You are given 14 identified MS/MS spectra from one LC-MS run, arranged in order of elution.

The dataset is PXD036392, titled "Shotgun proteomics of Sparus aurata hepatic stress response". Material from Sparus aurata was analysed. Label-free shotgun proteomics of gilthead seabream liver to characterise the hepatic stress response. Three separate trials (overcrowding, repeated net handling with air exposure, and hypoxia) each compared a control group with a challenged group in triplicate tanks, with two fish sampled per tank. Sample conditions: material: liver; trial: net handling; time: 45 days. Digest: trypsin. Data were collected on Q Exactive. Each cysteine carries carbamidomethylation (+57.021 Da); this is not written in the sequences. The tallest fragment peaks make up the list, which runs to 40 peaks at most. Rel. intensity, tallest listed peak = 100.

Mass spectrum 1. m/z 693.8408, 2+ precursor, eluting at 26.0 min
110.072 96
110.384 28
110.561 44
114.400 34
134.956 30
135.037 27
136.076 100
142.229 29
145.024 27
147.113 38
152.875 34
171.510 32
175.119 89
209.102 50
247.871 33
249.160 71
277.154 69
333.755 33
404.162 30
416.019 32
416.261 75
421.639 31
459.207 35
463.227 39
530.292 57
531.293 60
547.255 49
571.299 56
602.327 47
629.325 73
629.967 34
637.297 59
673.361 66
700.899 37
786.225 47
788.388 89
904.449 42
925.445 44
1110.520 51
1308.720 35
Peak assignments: 136.076: imm. Y, 110.072: imm. H, 175.119: y(1), 788.388: y(7), 416.261: y(3), 249.160: a(2), 277.154: b(2), 673.361: y(6), 531.293: y(4), 637.297: y(11)++, 1110.520: y(10), 547.255: y(10)-NH3++, 602.327: y(5), 925.445: y(8), 463.227: y(8)++
Sequences that fit: {"IYANHDAADQLR": "99%"}
Modifications: none; Chemical formula: C59H91N19O20; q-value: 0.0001; Source protein: Inter-alpha-trypsin inhibitor heavy chain 2 (ITIH2, A0A671XUQ4); Measured neutral mass: 1385.667 Da

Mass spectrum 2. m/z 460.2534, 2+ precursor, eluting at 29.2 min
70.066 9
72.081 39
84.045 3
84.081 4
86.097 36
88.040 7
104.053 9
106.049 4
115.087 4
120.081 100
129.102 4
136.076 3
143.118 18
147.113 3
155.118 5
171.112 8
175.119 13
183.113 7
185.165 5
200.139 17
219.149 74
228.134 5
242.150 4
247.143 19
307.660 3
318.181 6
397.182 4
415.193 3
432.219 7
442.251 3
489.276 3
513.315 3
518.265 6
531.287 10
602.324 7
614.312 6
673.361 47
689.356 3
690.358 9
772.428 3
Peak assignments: 120.081: imm. F, 219.149: a(2), 673.361: y(6), 72.081: imm. V, 247.143: b(2), 143.118: int. VA-CO, 200.139: int. VQ-CO, 175.119: y(1), 531.287: y(4), 171.112: int. VA, 602.324: y(5), 432.219: y(3), 318.181: b(3), 228.134: int. VQ, 242.150: int. VAA, 415.193: y(3)-NH3, 84.045: imm. E-H2O, 772.428: y(7)
Sequences that fit: {"FVAAVQER": "99%"}
Modifications: none; Chemical formula: C41H66N12O12; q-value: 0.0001; Source protein: Glutathione S-transferase kappa (gstk1, A0A671WAQ9); Measured neutral mass: 918.492 Da

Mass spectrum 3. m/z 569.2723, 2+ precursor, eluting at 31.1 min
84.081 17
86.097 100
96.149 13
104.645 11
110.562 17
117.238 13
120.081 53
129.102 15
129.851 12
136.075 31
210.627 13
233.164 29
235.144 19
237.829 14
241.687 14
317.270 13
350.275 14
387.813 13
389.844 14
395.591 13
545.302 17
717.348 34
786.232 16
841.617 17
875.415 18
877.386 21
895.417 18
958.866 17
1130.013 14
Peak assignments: 86.097: imm. L/I, 120.081: imm. F, 717.348: y(7), 233.164: a(2), 877.386: b(8), 545.302: y(5), 84.081: imm. K-NH3, 129.102: y(1)-H2O
Sequences that fit: {"IFCGDVGQNK": "90%"}
Modifications: only the fixed ones; Chemical formula: C48H76N14O16S; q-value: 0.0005; Source protein: HHIP like 1 (HHIPL1, A0A671XGL2); Measured neutral mass: 1136.530 Da

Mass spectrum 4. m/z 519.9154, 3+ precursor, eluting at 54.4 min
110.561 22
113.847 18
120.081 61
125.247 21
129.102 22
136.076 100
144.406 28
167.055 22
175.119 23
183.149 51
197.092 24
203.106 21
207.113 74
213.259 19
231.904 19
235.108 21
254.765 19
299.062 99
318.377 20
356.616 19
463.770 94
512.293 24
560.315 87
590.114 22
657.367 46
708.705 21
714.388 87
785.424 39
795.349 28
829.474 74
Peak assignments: 136.076: imm. Y, 560.315: y(5), 714.388: y(7), 207.113: a(2), 120.081: imm. F, 657.367: y(6), 785.424: y(8), 175.119: y(1), 235.108: b(2)
Sequences that fit: {"SFSSNSYAGPSINAR": "90%"}
Modifications: none; Chemical formula: C66H100N20O24; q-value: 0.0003; Measured neutral mass: 1556.724 Da

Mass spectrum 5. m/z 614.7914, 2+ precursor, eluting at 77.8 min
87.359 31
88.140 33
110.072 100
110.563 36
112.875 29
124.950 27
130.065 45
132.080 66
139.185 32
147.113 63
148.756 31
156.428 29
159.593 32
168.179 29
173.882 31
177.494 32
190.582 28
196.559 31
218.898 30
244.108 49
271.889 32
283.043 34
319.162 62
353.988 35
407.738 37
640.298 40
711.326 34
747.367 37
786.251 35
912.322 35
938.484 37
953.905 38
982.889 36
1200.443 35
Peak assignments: 110.072: imm. H, 147.113: y(1), 319.162: y(3), 244.108: b(2), 747.367: y(6)
Sequences that fit: {"GWTHWLEGDK": "90%"}
Modifications: none; Chemical formula: C57H77N15O16; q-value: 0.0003; Source protein: Cellular retinoic acid-binding protein 1 (rbp5, A0A671WK85); Measured neutral mass: 1227.568 Da

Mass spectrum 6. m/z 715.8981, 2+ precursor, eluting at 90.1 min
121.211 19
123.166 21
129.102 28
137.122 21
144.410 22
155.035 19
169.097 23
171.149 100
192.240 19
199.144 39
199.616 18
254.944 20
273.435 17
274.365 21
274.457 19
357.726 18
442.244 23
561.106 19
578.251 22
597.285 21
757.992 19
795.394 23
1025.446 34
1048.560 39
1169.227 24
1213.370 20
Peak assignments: 1048.560: y(9), 129.102: y(1)-H2O, 169.097: b(2), 597.285: y(5)
Sequences that fit: {"APLTPQLLYETGK": "90%"}
Modifications: none; Chemical formula: C66H107N15O20; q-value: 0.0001; Source protein: Hydroxylysine kinase (HYKK, A0A671Z466); Measured neutral mass: 1429.782 Da

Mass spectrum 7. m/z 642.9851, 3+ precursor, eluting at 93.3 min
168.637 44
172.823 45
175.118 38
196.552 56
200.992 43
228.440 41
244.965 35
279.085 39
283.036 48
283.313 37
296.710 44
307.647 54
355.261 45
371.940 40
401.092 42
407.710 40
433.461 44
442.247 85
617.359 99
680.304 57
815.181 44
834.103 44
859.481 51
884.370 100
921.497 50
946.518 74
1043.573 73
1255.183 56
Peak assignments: 884.370: b(9), 617.359: y(5), 946.518: y(8), 1043.573: y(9), 859.481: y(7), 175.118: y(1)
Sequences that fit: {"GSDHSASLEPSELTELVR": "90%"}
Modifications: none; Chemical formula: C80H131N23O32; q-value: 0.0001; Source protein: N-acetylneuraminate-9-phosphate synthase (NANS, A0A671UX62); Measured neutral mass: 1925.933 Da

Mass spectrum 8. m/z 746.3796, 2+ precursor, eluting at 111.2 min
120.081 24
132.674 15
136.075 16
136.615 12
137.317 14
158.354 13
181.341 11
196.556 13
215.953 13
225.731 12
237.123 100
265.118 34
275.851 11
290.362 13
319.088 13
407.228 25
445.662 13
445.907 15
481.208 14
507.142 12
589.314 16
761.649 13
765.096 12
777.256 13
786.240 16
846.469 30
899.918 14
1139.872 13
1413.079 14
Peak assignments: 237.123: a(2), 265.118: b(2), 846.469: y(8), 407.228: y(3), 120.081: imm. F, 136.075: imm. Y, 481.208: b(4)-H2O
Sequences that fit: {"TYFSFPATVAPYK": "90%"}
Modifications: none; Chemical formula: C74H102N14O19; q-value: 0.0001; Source protein: Glycine--tRNA ligase (GARS1, A0A671WH87); Measured neutral mass: 1490.745 Da

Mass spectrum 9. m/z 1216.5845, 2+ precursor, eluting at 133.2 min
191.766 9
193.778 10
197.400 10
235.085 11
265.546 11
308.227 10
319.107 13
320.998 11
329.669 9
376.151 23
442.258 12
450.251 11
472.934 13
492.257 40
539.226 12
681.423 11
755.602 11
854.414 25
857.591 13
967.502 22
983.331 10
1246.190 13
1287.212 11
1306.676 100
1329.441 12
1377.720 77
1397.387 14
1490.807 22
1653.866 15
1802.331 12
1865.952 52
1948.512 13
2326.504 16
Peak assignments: 1306.676: y(11), 1377.720: y(12), 1865.952: y(16), 492.257: y(4), 854.414: y(7), 376.151: int. PDY, 967.502: y(8), 1490.807: y(13), 1653.866: y(14), 319.107: int. CGT
Sequences that fit: {"TFCGTPDYIAPEIIAYQPYGR": "90%"}
Modifications: only the fixed ones; Chemical formula: C112H162N26O33S; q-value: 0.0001; Source protein: Protein kinase C (PRKCA, A0A671UE76); Measured neutral mass: 2431.154 Da

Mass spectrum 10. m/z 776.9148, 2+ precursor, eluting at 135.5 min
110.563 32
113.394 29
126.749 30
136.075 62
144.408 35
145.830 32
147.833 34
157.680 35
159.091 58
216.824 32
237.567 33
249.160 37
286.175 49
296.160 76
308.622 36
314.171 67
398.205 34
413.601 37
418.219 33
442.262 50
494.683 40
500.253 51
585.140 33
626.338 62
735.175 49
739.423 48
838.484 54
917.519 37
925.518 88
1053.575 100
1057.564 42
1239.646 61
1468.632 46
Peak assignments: 1053.575: y(9), 925.518: y(8), 296.160: b(3)-H2O, 314.171: b(3), 626.338: y(5), 1239.646: y(10), 159.091: imm. W, 838.484: y(7), 500.253: b(4), 286.175: a(3), 739.423: y(6)
Sequences that fit: {"(+42.01)-ASLWQSVLSVHQR": "99%"}
Modifications: acetylation on the N-terminus; Chemical formula: C69H109N21O20; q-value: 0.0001; Source protein: Elongation of very long chain fatty acids protein (ELOVL4, A0A023I9C3); Measured neutral mass: 1551.815 Da

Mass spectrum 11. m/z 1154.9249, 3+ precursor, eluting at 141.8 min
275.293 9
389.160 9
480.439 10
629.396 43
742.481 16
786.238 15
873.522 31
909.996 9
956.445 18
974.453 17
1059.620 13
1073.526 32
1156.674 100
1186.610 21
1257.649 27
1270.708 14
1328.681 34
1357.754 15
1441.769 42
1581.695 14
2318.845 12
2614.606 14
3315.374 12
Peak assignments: 1156.674: y(12), 629.396: y(7), 1441.769: b(14), 1328.681: b(13), 1073.526: b(10), 873.522: y(9), 1257.649: b(12), 1186.610: b(11), 956.445: b(9)-H2O, 974.453: b(9), 742.481: y(8), 1357.754: y(14), 1270.708: y(13), 1059.620: y(11)
Sequences that fit: {"EYTLSHGSVVIAAITSCTNTSNPSVMLGAGLLAK": "90%"}
Modifications: only the fixed ones; Chemical formula: C149H248N40O50S2; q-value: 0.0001; Source protein: Cytoplasmic aconitate hydratase (ACO1, A0A671UBX0); Measured neutral mass: 3461.753 Da

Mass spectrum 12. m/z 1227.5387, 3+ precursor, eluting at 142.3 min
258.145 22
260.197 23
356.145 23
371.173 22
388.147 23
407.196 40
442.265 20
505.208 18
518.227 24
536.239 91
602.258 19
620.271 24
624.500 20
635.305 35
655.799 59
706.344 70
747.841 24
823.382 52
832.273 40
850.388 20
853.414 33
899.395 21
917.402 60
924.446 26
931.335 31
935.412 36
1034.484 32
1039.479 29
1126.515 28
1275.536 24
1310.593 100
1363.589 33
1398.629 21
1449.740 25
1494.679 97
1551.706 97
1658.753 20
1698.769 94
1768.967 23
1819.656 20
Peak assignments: 1310.593: y(12), 1494.679: y(14), 1551.706: y(15), 1698.769: y(16), 536.239: y(4), 706.344: y(6), 917.402: b(9)-H2O, 655.799: y(12)++, 407.196: y(3), 935.412: b(9), 635.305: y(5), 853.414: y(7), 1034.484: b(10), 1039.479: y(9), 1126.515: y(10), 924.446: y(8), 518.227: y(4)-H2O, 747.841: y(14)++, 620.271: b(6), 388.147: int. TDGN, 258.145: y(2)-H2O, 602.258: b(6)-H2O
Sequences that fit: {"TTGCSLSEVVDMDTDGNTVFGPSPSSDAFAVEMEK": "90%"}
Modifications: only the fixed ones; Chemical formula: C153H238N38O61S3; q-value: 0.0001; Source protein: Vitellogenin domain-containing protein (apobb.1, A0A671W882); Measured neutral mass: 3679.594 Da

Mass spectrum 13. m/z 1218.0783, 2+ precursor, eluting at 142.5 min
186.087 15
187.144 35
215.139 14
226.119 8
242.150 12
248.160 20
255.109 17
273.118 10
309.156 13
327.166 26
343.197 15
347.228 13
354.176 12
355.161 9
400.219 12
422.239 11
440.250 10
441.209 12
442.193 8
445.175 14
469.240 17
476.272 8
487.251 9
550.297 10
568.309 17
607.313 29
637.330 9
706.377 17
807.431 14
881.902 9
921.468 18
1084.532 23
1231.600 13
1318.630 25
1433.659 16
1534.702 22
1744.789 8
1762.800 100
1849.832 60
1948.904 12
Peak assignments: 1762.800: y(15), 1849.832: y(16), 187.144: a(2), 607.313: y(5), 1318.630: y(11), 1084.532: y(9), 1534.702: y(13), 248.160: y(2), 921.468: y(8), 255.109: int. QGS-H2O, 706.377: y(6), 568.309: b(6)-H2O, 469.240: b(5)-H2O, 1433.659: y(12), 343.197: b(3), 186.087: int. QG, 807.431: y(7), 215.139: b(2), 445.175: int. PMTD, 1231.600: y(10), 347.228: y(3), 400.219: b(4), 1948.904: y(17), 242.150: int. LQ, 273.118: int. QGS, 881.902: y(15)++, 487.251: b(5), 1744.789: y(15)-H2O, 476.272: y(4)
Sequences that fit: {"TLQGSVSPMTDSFYNTVMEVTK": "99%"}
Modifications: none; Chemical formula: C105H167N25O37S2; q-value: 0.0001; Measured neutral mass: 2434.142 Da

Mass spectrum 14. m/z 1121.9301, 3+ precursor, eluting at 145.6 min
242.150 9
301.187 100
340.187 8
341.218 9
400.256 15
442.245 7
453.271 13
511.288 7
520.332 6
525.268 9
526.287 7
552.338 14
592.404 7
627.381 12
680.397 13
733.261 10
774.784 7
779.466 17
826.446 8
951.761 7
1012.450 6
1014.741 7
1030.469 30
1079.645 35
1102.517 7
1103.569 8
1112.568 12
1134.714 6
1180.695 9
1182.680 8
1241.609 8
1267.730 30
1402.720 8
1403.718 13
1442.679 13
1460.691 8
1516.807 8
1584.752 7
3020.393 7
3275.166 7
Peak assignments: 301.187: y(3), 1079.645: y(10), 1030.469: b(10), 1267.730: y(12), 400.256: y(4), 552.338: int. PELLV, 453.271: int. PELL, 1442.679: b(14), 680.397: int. PELLVQ, 627.381: y(6), 1180.695: y(11), 341.218: int. LVQ, 242.150: int. IQ, 340.187: int. EPI, 511.288: y(5)-NH3, 1012.450: b(10)-H2O
Sequences that fit: {"ALLDTSGENEPIMAVSNIQLSTPELLVQVPGK": "90%"}
Modifications: none; Chemical formula: C147H247N37O50S; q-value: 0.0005; Source protein: protein-glutamine gamma-glutamyltransferase (tgm2l, A0A671VEC6); Measured neutral mass: 3362.768 Da